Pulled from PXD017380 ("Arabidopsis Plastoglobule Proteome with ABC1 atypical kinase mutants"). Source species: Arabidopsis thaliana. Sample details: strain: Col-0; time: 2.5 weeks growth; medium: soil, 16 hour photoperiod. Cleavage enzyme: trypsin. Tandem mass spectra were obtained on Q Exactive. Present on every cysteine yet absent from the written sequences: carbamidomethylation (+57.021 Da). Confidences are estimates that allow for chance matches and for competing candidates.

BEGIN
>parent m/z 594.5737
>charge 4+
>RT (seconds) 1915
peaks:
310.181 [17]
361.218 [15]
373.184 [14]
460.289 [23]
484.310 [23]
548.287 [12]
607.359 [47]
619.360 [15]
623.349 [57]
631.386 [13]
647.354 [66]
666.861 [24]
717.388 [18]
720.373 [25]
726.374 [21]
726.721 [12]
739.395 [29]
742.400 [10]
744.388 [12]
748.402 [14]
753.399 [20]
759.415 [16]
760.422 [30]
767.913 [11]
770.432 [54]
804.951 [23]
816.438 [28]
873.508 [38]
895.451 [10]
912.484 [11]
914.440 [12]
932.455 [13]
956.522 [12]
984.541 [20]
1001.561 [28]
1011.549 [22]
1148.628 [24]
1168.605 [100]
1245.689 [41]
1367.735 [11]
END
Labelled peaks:
631.386,y5
760.422,y6 +E
873.508,y7 +I
1001.561,y8 +Q
1148.628,y9 +F
1245.689,y10 +P
623.349,y10^2+
666.861,y11^2+ +S
717.388,y12^2+ +T
767.913,y13^2+ +T
816.438,y14^2+ +P
726.374,y18^3+
647.354,b5
984.541,y8-NH3
310.181,b3-H2O
619.360,a5
548.287,int VERY
ID: VVERYPPTTSPFQIEKDIQK - 99%
Mods: none
Explained intensity: 47%
Residues whose order the peaks leave open: E3-Y5, K16-K20